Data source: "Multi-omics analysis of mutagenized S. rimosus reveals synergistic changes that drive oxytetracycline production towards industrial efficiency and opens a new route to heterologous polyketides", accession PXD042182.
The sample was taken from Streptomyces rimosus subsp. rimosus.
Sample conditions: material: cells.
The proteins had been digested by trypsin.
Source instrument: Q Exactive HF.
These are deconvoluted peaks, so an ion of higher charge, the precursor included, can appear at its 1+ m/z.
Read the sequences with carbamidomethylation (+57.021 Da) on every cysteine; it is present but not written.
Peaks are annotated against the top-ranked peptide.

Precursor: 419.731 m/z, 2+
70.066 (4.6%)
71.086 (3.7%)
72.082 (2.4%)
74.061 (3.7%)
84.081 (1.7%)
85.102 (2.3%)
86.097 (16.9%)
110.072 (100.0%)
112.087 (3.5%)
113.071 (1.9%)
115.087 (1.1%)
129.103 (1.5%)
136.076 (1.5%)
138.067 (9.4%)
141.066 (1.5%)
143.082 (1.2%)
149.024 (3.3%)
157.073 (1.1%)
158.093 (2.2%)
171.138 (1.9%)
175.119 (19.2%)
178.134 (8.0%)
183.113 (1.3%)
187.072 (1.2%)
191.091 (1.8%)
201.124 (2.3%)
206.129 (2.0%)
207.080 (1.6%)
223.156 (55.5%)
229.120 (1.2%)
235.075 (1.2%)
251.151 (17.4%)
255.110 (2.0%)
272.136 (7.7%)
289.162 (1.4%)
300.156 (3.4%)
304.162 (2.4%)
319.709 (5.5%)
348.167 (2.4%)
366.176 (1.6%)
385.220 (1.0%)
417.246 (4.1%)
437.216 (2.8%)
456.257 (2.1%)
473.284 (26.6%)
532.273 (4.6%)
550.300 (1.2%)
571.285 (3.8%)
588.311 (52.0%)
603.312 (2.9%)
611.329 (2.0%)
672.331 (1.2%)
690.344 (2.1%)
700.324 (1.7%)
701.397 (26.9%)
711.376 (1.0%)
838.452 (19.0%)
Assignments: y1 (175.12), y2 (289.16), y4 (473.28), y5 (588.31), y6 (701.40), b2 (251.15), b3 (366.18), b4 (437.22), b5 (550.30), y1-NH3 (158.09), y2-NH3 (272.14), y3-NH3 (385.22), y4-NH3 (456.26), y5-NH3 (571.29), b3-H2O (348.17), a2 (223.16), parent (838.45), int(DA) (187.07), int(ID-CO) (201.12), int(ID) (229.12), int(IDA) (300.16), imm(L/I) (86.10), imm(H) (110.07), imm(R-NH3) (112.09)
Ranked matches:
#1 HIDAINR: 99%
Mods: none | Calculated mass: 837.4457 Da | Share of listed intensity explained: 81% | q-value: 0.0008 | Organism: Streptomyces rimosus | Precursor neutral mass: 837.447 Da | Order not shown by the fragments: none